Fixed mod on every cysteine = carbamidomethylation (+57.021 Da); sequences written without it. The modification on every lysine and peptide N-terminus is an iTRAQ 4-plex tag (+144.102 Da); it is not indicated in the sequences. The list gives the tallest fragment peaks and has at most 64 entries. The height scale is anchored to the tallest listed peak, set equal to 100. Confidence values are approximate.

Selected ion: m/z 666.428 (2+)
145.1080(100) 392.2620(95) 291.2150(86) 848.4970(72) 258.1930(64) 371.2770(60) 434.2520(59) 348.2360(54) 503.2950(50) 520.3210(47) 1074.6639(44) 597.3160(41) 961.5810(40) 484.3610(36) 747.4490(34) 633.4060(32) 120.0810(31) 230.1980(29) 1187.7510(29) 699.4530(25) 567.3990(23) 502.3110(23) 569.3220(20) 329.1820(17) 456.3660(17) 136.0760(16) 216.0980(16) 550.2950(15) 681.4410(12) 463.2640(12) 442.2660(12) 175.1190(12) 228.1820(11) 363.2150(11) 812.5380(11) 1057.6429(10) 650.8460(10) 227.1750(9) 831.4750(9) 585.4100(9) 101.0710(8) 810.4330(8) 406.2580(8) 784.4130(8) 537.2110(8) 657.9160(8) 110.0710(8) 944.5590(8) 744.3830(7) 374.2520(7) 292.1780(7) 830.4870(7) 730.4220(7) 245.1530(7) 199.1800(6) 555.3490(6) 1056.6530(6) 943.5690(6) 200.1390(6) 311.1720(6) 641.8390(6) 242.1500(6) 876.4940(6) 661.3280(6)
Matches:
* ILLTNIQTK (secure, 99%)
Modifications: only the fixed ones | Elemental formula: C55[13C]6H110N14[15N]2O16 | Cleavages seen: 8 of 8 | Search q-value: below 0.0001 | Precursor neutral mass: 1330.841 Da | Order not shown by the fragments: none
Fragment annotation: Q immonium at 101.07; tag ion at 145.11; internal LL-CO at 199.18; internal TN at 216.10; internal LL at 227.18; a1 at 230.20; internal IQ at 242.15; b1 at 258.19; y1 at 291.22; internal LTN-H2O at 311.17; internal LTN at 329.18; b2 at 371.28; y2-H2O at 374.25; y2 at 392.26; internal LLTN at 442.27; a3 at 456.37; b3 at 484.36; y3-H2O at 502.31; y3-NH3 at 503.30; y3 at 520.32; b4-H2O at 567.40; b4 at 585.41; y4 at 633.41; prec-NH3²⁺ at 657.92; b5-H2O at 681.44; b5 at 699.45; y5-NH3 at 730.42; y5 at 747.45; b6 at 812.54; y6-H2O at 830.49; y6-NH3 at 831.48; y6 at 848.50; y7-H2O at 943.57; y7-NH3 at 944.56; y7 at 961.58; y8-H2O at 1056.65; y8-NH3 at 1057.64; y8 at 1074.66

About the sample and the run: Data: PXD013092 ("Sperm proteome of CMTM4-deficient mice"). Origin (species): Mus musculus. Cleaved with trypsin. MS/MS acquired on Q Exactive.